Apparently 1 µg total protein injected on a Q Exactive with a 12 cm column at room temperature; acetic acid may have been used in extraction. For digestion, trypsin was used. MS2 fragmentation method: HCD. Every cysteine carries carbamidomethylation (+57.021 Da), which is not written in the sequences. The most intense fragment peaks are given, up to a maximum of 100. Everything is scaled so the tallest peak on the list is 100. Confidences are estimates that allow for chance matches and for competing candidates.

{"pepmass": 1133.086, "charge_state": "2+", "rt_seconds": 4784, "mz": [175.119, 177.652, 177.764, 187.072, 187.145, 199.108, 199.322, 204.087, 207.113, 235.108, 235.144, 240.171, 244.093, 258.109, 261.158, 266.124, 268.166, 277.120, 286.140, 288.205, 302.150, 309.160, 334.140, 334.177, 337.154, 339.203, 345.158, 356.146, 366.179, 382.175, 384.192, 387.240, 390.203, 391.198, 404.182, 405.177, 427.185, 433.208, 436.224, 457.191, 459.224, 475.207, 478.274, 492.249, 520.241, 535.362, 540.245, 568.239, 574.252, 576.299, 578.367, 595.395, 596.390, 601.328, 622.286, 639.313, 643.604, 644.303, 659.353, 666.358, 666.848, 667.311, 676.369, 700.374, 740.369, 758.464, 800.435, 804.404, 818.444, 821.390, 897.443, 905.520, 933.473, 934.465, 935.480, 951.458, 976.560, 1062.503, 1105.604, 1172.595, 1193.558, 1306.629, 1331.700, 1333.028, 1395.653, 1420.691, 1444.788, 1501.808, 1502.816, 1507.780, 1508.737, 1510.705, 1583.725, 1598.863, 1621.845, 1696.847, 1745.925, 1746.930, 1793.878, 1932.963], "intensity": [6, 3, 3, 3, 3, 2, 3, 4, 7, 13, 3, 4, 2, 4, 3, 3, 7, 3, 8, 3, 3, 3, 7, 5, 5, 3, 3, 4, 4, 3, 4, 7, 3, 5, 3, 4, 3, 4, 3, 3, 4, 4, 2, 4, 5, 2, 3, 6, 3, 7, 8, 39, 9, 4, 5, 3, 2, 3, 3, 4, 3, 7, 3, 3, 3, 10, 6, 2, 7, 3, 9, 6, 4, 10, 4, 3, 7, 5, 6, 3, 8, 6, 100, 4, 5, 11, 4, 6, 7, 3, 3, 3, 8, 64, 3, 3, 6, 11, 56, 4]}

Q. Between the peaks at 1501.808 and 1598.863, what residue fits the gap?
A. Between the peaks lies a gap of 97.055, matching proline (P), for which the residue mass is 97.053.

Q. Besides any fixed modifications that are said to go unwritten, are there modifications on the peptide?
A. The answer is no.

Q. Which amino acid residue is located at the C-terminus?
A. The residue is arginine (R).

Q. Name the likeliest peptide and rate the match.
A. AYVGEFPGIPEEAFYPPIIR
Conf.: 99%

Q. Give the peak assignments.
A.
1331.700,y11
1598.863,y14
595.395,y5
235.108,b2
1746.930,y15 isotope
934.465,b9
758.464,y6
578.367,y5-NH3
286.140,internal VGE
976.560,y8
207.113,a2
1502.816,y13 isotope
334.140,internal GEF
268.166,internal PGI
667.311,b6
1501.808,y13
905.520,y7
1745.925,y15
175.119,y1
1105.604,y9
520.241,b5
391.198,b4
334.177,b3
666.358,y11^2
356.146,internal PEE
1444.788,y12
433.208,internal VGEF
492.249,a5
427.185,internal PEEA
302.150,internal FPG
187.072,internal GE
639.313,a6
574.252,internal PEEAF
277.120,internal EF
382.175,internal AFY
821.390,b8
288.205,y2

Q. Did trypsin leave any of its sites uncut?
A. No.